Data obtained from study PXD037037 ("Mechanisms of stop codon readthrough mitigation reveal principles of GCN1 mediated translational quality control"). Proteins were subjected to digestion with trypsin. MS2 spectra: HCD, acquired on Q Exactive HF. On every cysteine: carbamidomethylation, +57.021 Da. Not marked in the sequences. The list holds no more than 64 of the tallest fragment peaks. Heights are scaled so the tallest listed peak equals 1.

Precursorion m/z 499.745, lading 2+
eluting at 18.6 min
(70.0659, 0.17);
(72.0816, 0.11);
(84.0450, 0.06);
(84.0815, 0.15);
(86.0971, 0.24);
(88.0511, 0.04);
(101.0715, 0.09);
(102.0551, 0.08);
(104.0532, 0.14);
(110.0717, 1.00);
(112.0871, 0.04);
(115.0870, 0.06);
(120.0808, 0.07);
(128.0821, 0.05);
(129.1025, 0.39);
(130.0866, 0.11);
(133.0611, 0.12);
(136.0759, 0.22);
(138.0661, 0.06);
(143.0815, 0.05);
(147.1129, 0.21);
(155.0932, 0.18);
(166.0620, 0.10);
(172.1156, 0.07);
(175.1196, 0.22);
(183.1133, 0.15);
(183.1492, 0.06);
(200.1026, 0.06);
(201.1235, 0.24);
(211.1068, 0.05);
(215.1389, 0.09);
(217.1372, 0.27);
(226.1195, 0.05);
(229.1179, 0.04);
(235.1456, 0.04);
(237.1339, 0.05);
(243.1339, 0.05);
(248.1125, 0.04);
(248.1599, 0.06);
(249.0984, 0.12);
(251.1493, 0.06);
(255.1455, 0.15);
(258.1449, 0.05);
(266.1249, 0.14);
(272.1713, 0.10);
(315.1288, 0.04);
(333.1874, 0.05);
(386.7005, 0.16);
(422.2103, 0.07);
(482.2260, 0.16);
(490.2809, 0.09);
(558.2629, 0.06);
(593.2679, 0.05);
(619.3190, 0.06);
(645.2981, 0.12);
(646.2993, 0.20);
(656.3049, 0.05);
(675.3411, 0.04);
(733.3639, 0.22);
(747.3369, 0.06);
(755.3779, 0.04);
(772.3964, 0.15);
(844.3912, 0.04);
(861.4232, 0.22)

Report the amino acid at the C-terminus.
Arginine, R.

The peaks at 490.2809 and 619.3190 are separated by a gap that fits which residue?
Subtraction gives 129.0381, which matches the residue mass of glutamate (E) (129.0426).

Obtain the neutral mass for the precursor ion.
In daltons, 997.475, from (m/z − 1.00728) × 2.

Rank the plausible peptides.
HQNEAFPR (99%)

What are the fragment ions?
[(175.12, "y1"), (272.17, "y2"), (490.28, "y4"), (619.32, "y5"), (733.36, "y6"), (861.42, "y7"), (266.12, "b2"), (255.15, "y2-NH3"), (844.39, "y7-NH3"), (422.21, "y7-H2O^2"), (248.11, "b2-H2O"), (249.10, "b2-NH3"), (315.13, "internal-NEA"), (70.07, "imm. P"), (84.05, "imm. E-H2O"), (101.07, "imm. Q"), (102.06, "imm. E"), (110.07, "imm. H"), (112.09, "imm. R-NH3"), (120.08, "imm. F")]